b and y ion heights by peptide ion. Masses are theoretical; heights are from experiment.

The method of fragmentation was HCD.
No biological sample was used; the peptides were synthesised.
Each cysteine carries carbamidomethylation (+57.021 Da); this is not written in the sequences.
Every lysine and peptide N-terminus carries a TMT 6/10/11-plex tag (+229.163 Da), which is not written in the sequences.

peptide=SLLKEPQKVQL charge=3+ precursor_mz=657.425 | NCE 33
260.1605	3	y2+
317.2022	11	b1+
359.2289	1	y3+
430.2863	8	b2+
450.8178	17	b4++
471.3027	11	y6++
515.3391	100	b5++
543.3704	8	b3+
563.8654	4	b6++
627.8947	13	b7++
714.4529	10	y8++
716.4868	5	y4+
770.9950	6	y9++
806.5237	4	b8++
827.5370	7	y10++
844.5453	2	y5+
856.0579	4	b9++
900.6282	2	b4+
941.5981	29	y6+
1029.6709	4	b5+
1070.6407	4	y7+

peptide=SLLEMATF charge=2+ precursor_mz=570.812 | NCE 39
166.0863	22	y1+
267.1339	17	y2+
317.2022	10	b1+
430.2863	25	b2+
543.3704	27	b3+
672.4130	100	b4+
803.4534	33	b5+
874.4905	11	b6+

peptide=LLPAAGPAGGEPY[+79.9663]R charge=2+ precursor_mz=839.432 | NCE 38
175.1190	11	y1+
343.2543	100	b1+
456.3383	74	b2+
515.2014	24	y3+
553.3911	2	b3+
611.7662	3	y12++
624.4282	9	b4+
668.3083	1	y13++
695.4653	8	b5+
701.2654	3	y5+
752.4868	7	b6+
758.2869	7	y6+
829.3240	2	y7+
920.5767	2	b8+
926.3768	7	y8+
977.5981	1	b9+
983.3983	9	y9+
1034.6196	2	b10+
1054.4353	7	y10+
1125.4724	7	y11+
1222.5253	40	y12+
1335.6093	7	y13+

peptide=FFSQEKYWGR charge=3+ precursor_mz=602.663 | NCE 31
175.1190	100	y1+
232.1404	34	y2+
377.2386	70	b1+
418.2197	30	y3+
469.7741	56	y5++
524.3070	51	b2+
534.2954	14	y6++
581.2831	30	y4+
598.3247	16	y7++
611.3391	32	b3+

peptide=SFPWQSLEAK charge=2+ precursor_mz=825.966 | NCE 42
317.2022	100	b1+
376.2757	33	y1+
447.3128	38	y2+
464.2707	57	b2+
561.3234	5	b3+
576.3555	18	y3+
689.4395	10	y4+
747.4027	7	b4+
776.4716	19	y5+
875.4613	7	b5+
904.5301	7	y6+
962.4933	5	b6+
1075.5774	2	b7+
1090.6094	3	y7+
1187.6622	8	y8+
1204.6200	2	b8+
1334.7306	1	y9+

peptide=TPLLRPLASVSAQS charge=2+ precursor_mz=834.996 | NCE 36
106.0499	2	y1+
234.1084	17	y2+
305.1456	3	y3+
331.2179	100	b1+
392.1776	2	y4+
491.2460	1	y5+
510.8420	4	b7++
541.3547	11	b3+
546.3605	4	b8++
589.8766	12	b9++
639.4108	13	b10++
654.4388	9	b4+
682.9268	39	b11++
718.4454	31	b12++
782.4746	47	b13++
810.5399	6	b5+
859.4520	4	y9+
1015.5531	4	y10+
1020.6767	2	b7+
1091.7139	2	b8+
1128.6372	3	y11+
1178.7458	3	b9+
1241.7212	2	y12+
1277.8143	4	b10+
1338.7739	49	y13+
1364.8463	4	b11+
1435.8834	5	b12+

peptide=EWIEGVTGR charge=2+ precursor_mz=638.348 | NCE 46
175.1190	53	y1+
232.1404	16	y2+
333.1881	13	y3+
359.2128	100	b1+
432.2565	5	y4+
489.2780	48	y5+
545.2921	78	b2+
618.3206	12	y6+
658.3762	34	b3+
731.4046	10	y7+
787.4188	25	b4+
844.4402	36	b5+
917.4839	15	y8+
943.5087	3	b6+

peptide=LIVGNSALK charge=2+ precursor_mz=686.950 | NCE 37
343.2543	100	b1+
376.2757	51	y1+
456.3383	76	b2+
489.3598	26	y2+
555.4067	37	b3+
560.3969	16	y3+
612.4282	12	b4+
647.4290	19	y4+
726.4711	15	b5+
761.4719	13	y5+
813.5032	17	b6+
818.4933	56	y6+
884.5403	21	b7+
917.5618	51	y7+
997.6243	14	b8+
1030.6458	33	y8+

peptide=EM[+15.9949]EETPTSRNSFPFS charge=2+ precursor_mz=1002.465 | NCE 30
253.1183	9	y2+
350.1711	91	y3+
359.2128	55	b1+
497.2395	11	y4+
506.2482	11	b2+
635.2908	22	b3+
653.8110	22	b9++
710.8324	14	b10++
754.3484	26	b11++
764.3334	42	b4+
827.8826	100	b12++
854.4155	12	y7+
865.3810	49	b5+
876.4091	18	b13++
941.4476	27	y8+
949.9432	72	b14++
962.4338	32	b6+
1042.4952	3	y9+
1063.4816	8	b7+
1139.5480	93	y10+
1150.5135	3	b8+
1240.5957	66	y11+
1369.6383	32	y12+
1498.6809	12	y13+
1507.6896	3	b11+
1645.7163	11	y14+
1654.7581	14	b12+

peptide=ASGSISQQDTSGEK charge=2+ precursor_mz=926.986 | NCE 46
301.2073	54	b1+
376.2757	51	y1+
388.2393	31	b2+
445.2608	46	b3+
505.3183	13	y2+
532.2928	100	b4+
562.3398	17	y3+
645.3769	24	b5+
649.3718	19	y4+
732.4089	20	b6+
750.4195	24	y5+
860.4675	11	b7+
865.4465	8	y6+
988.5261	3	b8+
993.5050	3	y7+
1103.5530	8	b9+
1208.5956	4	y9+

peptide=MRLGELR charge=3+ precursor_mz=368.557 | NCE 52
175.1190	100	y1+
209.1264	1	y3++
259.1595	18	b2++
288.2030	47	y2+
315.7016	1	b3++
344.2123	2	b4++
361.2107	21	b1+
417.2456	2	y3+
474.2671	9	y4+
587.3511	4	y5+

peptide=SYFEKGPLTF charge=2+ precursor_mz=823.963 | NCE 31
166.0863	4	y1+
267.1339	5	y2+
317.2022	17	b1+
477.2708	5	y4+
480.2656	12	b2+
534.2922	2	y5+
557.3209	30	b5++
585.8316	31	b6++
627.3340	12	b3+
634.3580	15	b7++
690.9000	100	b8++
741.4238	84	b9++
756.3766	28	b4+
891.5501	27	y6+
1020.5927	14	y7+
1113.6345	10	b5+
1167.6611	17	y8+
1170.6559	9	b6+
1330.7245	14	y9+